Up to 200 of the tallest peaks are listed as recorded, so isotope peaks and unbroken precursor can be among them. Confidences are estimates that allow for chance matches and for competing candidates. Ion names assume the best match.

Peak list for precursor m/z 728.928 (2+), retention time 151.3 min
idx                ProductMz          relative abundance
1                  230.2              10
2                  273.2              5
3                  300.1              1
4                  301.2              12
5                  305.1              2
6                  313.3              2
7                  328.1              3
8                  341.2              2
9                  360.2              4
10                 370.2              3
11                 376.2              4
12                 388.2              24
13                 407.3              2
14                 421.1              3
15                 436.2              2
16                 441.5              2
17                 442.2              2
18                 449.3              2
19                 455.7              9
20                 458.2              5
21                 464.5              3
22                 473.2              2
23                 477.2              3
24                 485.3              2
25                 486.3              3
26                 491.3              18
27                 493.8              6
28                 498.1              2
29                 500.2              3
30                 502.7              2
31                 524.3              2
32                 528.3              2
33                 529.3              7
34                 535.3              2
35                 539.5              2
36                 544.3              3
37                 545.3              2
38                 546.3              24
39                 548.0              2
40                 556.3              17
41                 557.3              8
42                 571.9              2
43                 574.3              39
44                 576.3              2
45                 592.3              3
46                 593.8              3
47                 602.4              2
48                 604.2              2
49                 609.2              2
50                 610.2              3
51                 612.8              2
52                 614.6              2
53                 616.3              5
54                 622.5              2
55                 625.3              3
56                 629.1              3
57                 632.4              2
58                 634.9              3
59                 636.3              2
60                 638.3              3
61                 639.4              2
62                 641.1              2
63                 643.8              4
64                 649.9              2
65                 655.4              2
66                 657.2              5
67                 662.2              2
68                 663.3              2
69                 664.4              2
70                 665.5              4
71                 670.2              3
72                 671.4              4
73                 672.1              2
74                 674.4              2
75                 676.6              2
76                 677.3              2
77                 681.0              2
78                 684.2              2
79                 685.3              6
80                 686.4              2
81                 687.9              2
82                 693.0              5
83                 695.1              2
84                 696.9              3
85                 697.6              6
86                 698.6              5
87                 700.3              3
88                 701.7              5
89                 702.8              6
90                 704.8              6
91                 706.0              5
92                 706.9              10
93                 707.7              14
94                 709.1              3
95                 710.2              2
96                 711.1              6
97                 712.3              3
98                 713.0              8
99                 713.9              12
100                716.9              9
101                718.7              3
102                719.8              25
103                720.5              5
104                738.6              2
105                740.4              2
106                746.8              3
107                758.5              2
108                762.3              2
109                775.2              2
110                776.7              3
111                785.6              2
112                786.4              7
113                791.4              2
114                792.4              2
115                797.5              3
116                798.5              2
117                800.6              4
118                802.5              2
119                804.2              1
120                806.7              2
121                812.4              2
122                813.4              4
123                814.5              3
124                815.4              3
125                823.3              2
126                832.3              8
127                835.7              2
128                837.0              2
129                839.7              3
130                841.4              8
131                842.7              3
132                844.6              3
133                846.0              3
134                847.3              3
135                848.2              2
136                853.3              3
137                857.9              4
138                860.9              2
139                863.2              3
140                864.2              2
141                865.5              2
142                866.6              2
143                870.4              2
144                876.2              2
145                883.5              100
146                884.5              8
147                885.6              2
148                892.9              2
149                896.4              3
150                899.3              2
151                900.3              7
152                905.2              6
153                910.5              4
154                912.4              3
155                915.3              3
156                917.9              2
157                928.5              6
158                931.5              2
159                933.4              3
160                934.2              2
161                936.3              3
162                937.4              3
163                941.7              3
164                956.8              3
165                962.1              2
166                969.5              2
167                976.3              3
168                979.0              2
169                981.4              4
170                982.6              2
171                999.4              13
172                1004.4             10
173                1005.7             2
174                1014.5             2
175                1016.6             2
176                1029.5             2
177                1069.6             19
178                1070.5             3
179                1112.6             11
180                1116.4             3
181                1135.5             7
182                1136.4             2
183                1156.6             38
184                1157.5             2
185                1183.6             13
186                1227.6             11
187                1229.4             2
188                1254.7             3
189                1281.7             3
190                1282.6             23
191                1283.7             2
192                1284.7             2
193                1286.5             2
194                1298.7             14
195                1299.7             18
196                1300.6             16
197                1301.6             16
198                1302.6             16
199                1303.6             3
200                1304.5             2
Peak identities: 458.2 y4, 529.3 y5, 616.3 y6, 786.4 y8, 883.5 y9, 1069.6 y10, 1156.6 y11, 301.2 b1, 388.2 b2, 574.3 b3, 671.4 b4, 841.4 b6, 928.5 b7, 999.4 b8, 1112.6 b9, 1183.6 b10, 1282.6 b11, 328.1 y3-NH3, 865.5 y9-H2O, 370.2 b2-H2O, 556.3 b3-H2O, 910.5 b7-H2O, 273.2 a1, 360.2 a2, 546.3 a3, 700.3 a5, 719.8 p-H2O++, 557.3 b3-H2O isotope, 884.5 y9 isotope, 1070.5 y10 isotope, 1157.5 y11 isotope, 1283.7 b11 isotope
Call: [+229.1629]-ASWPGLSALAVR
How sure: 99%
PTMs: a TMT 6/10/11-plex tag on the N-terminus
Explained intensity: 43%
Backbone bonds with an ion: 10 of 11
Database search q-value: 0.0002
Taxon: Homo sapiens
Measured neutral mass: 1455.841 Da

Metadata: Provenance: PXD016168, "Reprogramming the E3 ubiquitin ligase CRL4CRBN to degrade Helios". Organism of origin: Homo sapiens. Sample details: run type: fraction series; strain: Jurkat; material: cells; health: T-cell acute lymphoblastic leukemia cell line; time: 4 hours; tmt channels: vehicle (DMSO) x3, ALV1 1 µM, ALV2 1 µM; fraction: 4. Protease: trypsin. Acquired on Orbitrap Fusion Lumos with CID. Fragment masses are of low resolution, good to about 0.5 m/z.